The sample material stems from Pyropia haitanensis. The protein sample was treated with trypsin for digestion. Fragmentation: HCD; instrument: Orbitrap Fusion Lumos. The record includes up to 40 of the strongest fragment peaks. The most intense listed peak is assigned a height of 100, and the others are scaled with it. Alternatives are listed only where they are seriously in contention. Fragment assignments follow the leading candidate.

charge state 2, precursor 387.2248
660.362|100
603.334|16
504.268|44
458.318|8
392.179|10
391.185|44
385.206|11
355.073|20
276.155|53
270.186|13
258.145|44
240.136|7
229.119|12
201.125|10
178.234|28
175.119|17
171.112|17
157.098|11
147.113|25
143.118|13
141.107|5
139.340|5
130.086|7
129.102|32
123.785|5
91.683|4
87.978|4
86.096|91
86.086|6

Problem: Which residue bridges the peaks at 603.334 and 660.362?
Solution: A gap of 57.028 fits glycine (G), residue mass 57.021.

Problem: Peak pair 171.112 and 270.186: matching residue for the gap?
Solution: Subtraction gives 99.074, which matches the residue mass of valine (V) (99.068).

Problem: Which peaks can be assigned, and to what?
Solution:
660.362	y6
86.096	Imm-L/I
276.155	y2
391.185	y3
258.145	y2-H2O
504.268	y4
129.102	y1-H2O
147.113	y1
171.112	b2
603.334	y5
270.186	b3
143.118	a2
229.119	LD internal
385.206	GVLD internal
157.098	GV internal
201.125	LD-CO internal
130.086	y1-NH3

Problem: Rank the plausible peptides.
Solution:
#1 LGVLDEK	confident, 99%

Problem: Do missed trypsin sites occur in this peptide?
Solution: Missed sites: 0.